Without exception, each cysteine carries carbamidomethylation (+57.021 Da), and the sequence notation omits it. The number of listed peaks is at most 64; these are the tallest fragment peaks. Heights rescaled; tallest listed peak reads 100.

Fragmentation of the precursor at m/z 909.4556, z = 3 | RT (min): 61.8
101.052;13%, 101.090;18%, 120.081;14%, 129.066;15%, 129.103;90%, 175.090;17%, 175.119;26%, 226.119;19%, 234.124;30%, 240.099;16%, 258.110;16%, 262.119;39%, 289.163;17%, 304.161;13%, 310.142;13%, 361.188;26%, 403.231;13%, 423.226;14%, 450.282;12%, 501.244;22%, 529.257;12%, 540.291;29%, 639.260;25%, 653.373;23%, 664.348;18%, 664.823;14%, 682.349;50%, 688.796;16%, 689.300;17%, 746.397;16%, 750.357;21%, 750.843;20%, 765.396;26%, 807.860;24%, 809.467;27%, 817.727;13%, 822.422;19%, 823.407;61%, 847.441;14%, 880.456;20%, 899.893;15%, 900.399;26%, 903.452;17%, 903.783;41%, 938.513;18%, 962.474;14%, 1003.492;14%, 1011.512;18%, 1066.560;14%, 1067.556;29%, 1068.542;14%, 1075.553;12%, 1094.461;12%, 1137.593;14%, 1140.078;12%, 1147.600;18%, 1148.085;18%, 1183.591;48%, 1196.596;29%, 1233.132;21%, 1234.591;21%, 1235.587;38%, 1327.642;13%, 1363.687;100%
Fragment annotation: 175.119 [y1 +R] | 450.282 [y3 +FK] | 880.456 [y7] | 1066.560 [y9 +SV] | 1137.593 [y10 +A] | 746.397 [y13 2+ +KPE] | 847.441 [y15 2+ +MA] | 1011.512 [y18 2+ +VND] | 1075.553 [y19 2+ +K] | 1140.078 [y20 2+ +E] | 1183.591 [y21 2+ +S] | 1233.132 [y22 2+ +V] | 822.422 [y22 3+] | 262.119 [b2 +NF] | 361.188 [b3 +V] | 1235.587 [b11] | 1363.687 [b12 +K] | 682.349 [b12 2+] | 234.124 [a2] | 903.452 [precursor-H2O 3+] | 903.783 [precursor-NH3 3+] | 120.081 [immonium F]
Candidates, best first:
1. NFVSEKVNDMAKPEASVTDVDFKR, probability 99%
PTMs: none
Chemical formula: C118H188N32O40S
Monoisotopic mass: 2725.3381 Da
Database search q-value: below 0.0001
Neutral mass: 2725.345 Da

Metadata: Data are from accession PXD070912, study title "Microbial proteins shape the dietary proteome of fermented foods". The sample: material: tempeh; extract: SDS lysate, S-Trap tryptic peptides. Enzymatic digestion was performed using trypsin. Setup: Orbitrap Exploris 480, HCD.